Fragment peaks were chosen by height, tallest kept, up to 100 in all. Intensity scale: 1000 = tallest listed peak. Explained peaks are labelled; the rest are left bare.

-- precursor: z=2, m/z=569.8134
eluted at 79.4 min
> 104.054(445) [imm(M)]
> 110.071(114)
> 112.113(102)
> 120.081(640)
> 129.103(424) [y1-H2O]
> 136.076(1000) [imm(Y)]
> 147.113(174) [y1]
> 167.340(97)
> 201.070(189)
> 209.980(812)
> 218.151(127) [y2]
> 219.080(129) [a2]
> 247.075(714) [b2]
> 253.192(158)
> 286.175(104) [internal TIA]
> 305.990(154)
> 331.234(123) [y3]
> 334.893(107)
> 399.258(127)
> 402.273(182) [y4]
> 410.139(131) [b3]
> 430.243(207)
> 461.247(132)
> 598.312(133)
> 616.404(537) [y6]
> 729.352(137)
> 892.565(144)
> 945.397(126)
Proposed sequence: MDYLTIALAK (confidence 0.99)
Precursor error: +1.6 ppm
Bond coverage: 7 of 9
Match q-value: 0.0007
Protein match: ATP phosphoribosyltransferase (hisG, Q18C67)
Position in protein: 1-10
Precursor neutral mass: 1137.612 Da
Order not shown by the fragments: M1-D2, T5-I6

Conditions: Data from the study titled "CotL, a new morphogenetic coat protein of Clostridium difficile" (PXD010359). Sample species: Clostridioides difficile 630. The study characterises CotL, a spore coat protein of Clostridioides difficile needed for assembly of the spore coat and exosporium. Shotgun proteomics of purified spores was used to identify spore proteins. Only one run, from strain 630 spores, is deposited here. Digestion enzyme: trypsin. Recorded with HCD fragmentation (instrument: Q Exactive HF).